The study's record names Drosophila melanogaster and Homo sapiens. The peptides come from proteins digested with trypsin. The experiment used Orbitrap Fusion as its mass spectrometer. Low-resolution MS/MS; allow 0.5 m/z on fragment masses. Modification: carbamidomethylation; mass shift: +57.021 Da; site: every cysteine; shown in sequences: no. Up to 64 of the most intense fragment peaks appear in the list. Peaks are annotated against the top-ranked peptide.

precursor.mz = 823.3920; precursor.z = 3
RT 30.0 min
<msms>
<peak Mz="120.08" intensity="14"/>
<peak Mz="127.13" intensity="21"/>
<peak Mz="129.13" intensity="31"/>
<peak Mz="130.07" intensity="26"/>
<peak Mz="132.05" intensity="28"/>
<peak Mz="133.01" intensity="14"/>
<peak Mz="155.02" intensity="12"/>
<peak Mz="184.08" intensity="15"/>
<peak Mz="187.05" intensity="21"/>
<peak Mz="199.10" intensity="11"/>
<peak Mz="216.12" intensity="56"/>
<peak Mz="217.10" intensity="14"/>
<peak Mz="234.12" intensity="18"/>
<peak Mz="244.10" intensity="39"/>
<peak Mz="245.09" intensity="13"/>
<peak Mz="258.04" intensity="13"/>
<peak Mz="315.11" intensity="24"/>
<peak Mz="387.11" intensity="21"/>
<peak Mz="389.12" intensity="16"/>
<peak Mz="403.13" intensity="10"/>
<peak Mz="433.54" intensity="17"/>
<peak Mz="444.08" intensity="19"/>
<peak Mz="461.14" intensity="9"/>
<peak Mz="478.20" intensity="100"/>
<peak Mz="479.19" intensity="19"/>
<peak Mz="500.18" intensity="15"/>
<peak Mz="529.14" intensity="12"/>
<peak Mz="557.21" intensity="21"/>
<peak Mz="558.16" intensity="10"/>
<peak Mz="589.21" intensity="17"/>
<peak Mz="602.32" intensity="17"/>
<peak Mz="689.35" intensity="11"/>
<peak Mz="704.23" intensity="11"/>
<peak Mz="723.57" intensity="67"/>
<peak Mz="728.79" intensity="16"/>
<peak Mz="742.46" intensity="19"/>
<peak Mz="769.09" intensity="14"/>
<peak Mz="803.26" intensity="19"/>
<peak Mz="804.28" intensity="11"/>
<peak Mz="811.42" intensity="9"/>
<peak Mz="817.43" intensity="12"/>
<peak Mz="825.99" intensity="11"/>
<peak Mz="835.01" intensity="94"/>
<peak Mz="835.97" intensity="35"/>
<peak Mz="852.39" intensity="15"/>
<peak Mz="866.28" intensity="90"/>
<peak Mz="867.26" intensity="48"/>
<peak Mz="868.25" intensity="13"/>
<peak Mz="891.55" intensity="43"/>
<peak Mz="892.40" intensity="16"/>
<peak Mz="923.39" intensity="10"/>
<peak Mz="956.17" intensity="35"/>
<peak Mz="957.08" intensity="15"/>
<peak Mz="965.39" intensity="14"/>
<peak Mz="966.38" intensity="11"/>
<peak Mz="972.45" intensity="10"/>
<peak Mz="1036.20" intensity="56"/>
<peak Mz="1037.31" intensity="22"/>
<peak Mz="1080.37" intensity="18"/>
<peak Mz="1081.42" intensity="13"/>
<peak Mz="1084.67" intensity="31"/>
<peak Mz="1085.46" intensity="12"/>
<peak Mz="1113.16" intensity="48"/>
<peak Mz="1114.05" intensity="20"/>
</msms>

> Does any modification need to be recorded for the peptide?
None.

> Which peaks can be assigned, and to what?
  120.08 imm F
  129.13 y1-H2O
  216.12 a2
  234.12 y2
  244.10 b2
  461.14 y4-NH3
  478.20 y4
  479.19 y4 iso1
  557.21 b10 2+ or y14 3+
  723.57 y18 3+
  728.79 y12 2+
  742.46 y19 3+
  817.43 precursor-H2O 3+
  835.01 y14 2+
  866.28 y7
  867.26 y7 iso1
  891.55 y15 2+
  956.17 y16 2+
  965.39 y8
  966.38 y8 iso1
  1036.20 y17 2+
  1080.37 y9
  1081.42 y9 iso1
  1084.67 y18 2+
  1113.16 y19 2+

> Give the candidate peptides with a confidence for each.
1. GWGPCELPDTFKDVPYQPFSK, almost certain, 99%

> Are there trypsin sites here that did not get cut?
The missed-cleavage count is 1, with no cut after K12.

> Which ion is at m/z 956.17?
Identity of m/z 956.17: y16 2+ - the last 16 residues (ELPDTFKDVPYQPFSK), charge 2+.

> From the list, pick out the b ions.
b2.

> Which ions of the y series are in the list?
y2, y4, y7, y8, y9, y12, y14, y15, y16, y17, y18 and y19.